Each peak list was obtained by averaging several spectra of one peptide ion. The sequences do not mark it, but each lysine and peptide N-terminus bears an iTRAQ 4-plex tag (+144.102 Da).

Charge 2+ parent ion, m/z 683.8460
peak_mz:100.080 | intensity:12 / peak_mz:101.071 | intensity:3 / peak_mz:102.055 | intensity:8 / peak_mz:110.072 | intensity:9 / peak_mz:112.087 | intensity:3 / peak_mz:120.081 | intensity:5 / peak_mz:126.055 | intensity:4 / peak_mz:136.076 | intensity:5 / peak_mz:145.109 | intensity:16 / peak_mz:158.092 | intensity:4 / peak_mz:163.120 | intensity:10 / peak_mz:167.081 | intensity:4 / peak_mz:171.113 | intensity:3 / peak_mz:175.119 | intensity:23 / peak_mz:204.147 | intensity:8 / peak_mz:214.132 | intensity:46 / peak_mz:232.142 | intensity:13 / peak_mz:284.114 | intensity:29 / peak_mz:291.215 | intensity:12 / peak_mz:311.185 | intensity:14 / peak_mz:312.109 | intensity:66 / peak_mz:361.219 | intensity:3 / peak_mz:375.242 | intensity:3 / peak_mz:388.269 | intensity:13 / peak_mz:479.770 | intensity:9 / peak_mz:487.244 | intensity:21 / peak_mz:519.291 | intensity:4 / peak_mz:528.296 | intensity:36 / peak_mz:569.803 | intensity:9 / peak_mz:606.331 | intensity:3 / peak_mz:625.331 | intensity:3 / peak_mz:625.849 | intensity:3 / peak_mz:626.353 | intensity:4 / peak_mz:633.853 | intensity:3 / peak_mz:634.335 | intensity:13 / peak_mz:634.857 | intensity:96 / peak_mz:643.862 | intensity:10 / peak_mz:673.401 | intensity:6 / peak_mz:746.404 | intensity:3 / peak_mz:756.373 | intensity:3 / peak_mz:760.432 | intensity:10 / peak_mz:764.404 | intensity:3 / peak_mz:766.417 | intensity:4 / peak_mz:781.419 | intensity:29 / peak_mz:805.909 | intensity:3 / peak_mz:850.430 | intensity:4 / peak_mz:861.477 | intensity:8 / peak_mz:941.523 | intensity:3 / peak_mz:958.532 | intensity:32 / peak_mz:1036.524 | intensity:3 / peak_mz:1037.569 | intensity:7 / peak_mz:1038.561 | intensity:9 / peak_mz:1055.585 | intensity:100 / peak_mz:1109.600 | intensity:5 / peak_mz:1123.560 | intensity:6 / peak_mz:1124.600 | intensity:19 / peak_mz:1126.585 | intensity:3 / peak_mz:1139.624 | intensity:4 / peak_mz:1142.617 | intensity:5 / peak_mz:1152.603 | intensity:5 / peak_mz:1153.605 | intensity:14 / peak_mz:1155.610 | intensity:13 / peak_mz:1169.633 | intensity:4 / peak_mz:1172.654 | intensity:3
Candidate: S(ph)PPTSGLQSLR
Confidence in the match: 99%
Formula: C52[13C]3H96N16[15N]O21P | Matched intensity: 58% | Bond coverage: 6 of 10 | Residues whose order the peaks leave open: G6-L10
Annotated peaks: 175.119 is y1, 673.401 is y6, 760.432 is y7, 861.477 is y8, 958.532 is y9, 479.770 is y9^2+, 1055.585 is y10, 528.296 is y10^2+, 312.109 is b1, 158.092 is y1-17, 1037.569 is y10-18, 1038.561 is y10-17, 519.291 is y10-18^2+, 311.185 is b2-98, 766.417 is b7-98, 284.114 is a1, 634.857 is precursor-98^2+, 171.113 is int GL, 101.071 is imm. Q, 112.087 is imm. R-17, 145.109 is whole tag

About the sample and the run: The sample was taken from Mus musculus. Fragmentation mode: HCD.